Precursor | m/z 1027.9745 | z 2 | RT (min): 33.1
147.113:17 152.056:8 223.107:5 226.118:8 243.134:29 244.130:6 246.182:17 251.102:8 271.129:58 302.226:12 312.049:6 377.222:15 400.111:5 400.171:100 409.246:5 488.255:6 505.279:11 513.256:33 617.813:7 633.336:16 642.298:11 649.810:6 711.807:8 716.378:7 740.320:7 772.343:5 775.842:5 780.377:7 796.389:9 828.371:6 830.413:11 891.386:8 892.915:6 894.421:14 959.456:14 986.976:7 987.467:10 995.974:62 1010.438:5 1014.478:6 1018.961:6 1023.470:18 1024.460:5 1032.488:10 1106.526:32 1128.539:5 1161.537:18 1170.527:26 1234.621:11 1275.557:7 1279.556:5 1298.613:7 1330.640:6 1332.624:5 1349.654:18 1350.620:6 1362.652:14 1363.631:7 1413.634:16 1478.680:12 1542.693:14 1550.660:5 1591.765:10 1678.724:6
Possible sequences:
1) [+27.9949]-EIELEDKFENM[+15.9949]GAQMVK, very likely, 85%
Monoisotopic mass: 2053.9336 Da
Mass error: +0.4 ppm
Backbone bonds with an ion: 15 of 16
Measured neutral mass: 2053.934 Da
Residues the ladder does not order: E1-I2
Identified fragments: y(1) 147.113, y(2) 246.182, y(3) 377.222, y(4) 505.279, y(6) 633.336, y(7) 780.377, y(8) 894.421, y(9) 1023.470, y(10) 1170.527, y(11) 1298.613, y(11)^2 649.810, y(12) 1413.634, y(13) 1542.693, y(15)^2 892.915, b(2) 271.129, b(3) 400.171, b(4) 513.256, b(5) 642.298, b(8) 1032.488, b(9) 1161.537, b(10) 1275.557, b(11)^2 711.807, b(12)^2 740.320, b(13) 1550.660, b(13)^2 775.842, b(14) 1678.724, y(4)-NH3 488.255, y(7)-CH4SO 716.378, y(8)-CH4SO 830.413, y(9)-CH4SO 959.456, y(10)-CH4SO 1106.526, y(11)-CH4SO 1234.621, y(11)-CH4SO^2 617.813, y(12)-CH4SO 1349.654, b(8)-H2O 1014.478, a(2) 243.134, precursor-CH4SO^2 995.974, precursor-H2O^2 1018.961, DK internal 244.130

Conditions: The enzyme used for digestion was trypsin. For these measurements the instrument was Q Exactive HF and fragmentation was done by HCD.